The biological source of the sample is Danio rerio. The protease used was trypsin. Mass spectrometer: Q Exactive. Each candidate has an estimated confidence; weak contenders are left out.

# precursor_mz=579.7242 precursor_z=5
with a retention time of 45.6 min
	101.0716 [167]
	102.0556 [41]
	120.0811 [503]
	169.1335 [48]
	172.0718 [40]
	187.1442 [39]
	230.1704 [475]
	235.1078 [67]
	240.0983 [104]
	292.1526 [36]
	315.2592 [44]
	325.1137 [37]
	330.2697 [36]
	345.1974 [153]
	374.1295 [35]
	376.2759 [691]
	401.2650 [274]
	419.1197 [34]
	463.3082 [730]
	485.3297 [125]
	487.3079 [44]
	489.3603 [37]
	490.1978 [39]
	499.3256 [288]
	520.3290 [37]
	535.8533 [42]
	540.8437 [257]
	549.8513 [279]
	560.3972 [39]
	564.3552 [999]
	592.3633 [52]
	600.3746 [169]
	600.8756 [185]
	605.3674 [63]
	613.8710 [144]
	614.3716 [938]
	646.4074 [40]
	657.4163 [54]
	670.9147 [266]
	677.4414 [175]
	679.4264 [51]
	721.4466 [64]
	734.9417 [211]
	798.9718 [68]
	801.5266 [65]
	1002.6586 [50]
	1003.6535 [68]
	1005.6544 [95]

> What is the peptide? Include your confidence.
1. (tmt)-DVK(tmt)PVTEIQQNGSDFTITSK(tmt) (very high)

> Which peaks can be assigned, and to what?
376.2759 → y1
463.3082 → y2
564.3552 → y3
677.4414 → y4
345.1974 → b1
801.5266 → b3
401.2650 → b3++
499.3256 → b5++
549.8513 → b6++
614.3716 → b7++
670.9147 → b8++
734.9417 → b9++
798.9718 → b10++
540.8437 → b6-H2O++
605.3674 → b7-H2O++
172.0718 → internal NG
374.1295 → internal NGSD
101.0716 → immonium Q
102.0556 → immonium E
120.0811 → immonium F
230.1704 → cleaved tag